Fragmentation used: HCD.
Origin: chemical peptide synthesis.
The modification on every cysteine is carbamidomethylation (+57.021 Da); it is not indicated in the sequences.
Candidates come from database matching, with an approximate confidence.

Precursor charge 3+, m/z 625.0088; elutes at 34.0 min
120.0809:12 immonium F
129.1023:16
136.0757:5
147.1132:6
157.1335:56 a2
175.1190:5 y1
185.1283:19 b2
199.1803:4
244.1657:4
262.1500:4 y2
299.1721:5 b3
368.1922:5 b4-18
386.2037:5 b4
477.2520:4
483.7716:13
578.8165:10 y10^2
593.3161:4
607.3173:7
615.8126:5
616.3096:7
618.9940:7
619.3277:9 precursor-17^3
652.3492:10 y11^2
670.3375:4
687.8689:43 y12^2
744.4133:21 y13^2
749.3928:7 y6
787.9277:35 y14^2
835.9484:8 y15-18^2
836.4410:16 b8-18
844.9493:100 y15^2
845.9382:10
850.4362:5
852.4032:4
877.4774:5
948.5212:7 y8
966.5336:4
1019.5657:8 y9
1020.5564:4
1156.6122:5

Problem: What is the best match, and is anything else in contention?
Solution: AINSIAFHAAKCTLISR
Confidence: 99%

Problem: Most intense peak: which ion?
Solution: m/z 844.9493 is assigned as y15^2, that is, the last 15 residues (NSIAFHAAKCTLISR), charge 2+.

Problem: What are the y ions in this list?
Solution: y1, y2, y6, y8, y9, y10, y11, y12, y13, y14 and y15.

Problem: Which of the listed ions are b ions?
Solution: b2, b3 and b4.